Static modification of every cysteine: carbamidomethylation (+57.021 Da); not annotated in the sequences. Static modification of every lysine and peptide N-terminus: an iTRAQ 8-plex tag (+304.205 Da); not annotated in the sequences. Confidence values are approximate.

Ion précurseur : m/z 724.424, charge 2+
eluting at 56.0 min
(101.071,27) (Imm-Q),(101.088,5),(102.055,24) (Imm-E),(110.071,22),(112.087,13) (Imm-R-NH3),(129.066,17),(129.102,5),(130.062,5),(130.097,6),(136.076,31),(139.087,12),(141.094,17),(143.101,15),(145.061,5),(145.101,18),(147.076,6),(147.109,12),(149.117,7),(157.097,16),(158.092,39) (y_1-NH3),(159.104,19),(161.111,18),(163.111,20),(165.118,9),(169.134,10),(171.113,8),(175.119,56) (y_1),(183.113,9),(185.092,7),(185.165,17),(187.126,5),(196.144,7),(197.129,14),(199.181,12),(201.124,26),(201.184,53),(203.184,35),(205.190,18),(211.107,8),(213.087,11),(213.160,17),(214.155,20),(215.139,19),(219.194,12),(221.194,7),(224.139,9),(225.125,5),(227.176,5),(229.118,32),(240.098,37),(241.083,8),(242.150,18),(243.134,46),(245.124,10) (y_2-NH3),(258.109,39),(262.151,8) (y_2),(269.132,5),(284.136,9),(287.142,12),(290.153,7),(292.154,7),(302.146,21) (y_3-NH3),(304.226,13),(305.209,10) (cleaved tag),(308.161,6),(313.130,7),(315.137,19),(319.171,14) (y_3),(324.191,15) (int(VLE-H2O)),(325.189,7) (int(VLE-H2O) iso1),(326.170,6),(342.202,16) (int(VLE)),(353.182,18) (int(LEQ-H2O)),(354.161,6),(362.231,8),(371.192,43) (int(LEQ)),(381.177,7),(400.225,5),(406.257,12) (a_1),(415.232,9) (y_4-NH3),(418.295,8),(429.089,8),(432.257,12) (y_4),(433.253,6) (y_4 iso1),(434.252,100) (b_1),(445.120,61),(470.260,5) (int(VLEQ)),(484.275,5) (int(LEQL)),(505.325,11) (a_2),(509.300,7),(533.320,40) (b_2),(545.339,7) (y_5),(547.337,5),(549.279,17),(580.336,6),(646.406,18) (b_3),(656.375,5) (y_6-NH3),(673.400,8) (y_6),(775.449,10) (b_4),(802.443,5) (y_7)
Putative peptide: EVLEQLIGSR (0.99)
Modifications: only the fixed ones
Molecular formula: C56[13C]7H110N17[15N]O20
Calculated mass: 1446.8349 Da
Intensity explained: 36%
Cleavages seen: 9 of 9
From protein: Protein AMN1 homolog (Amn1, Q5U201)
Position in protein: 239-248
Precursor neutral mass: 1446.833 Da
Stretches of unproven order: none

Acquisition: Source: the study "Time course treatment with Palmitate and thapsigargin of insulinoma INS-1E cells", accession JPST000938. The specimen is from Rattus rattus. The sample: material: INS-1E insulinoma cells; strain: INS-1E. Proteolysis was carried out with trypsin. Spectra were acquired by HCD fragmentation; the instrument was LTQ Orbitrap Velos.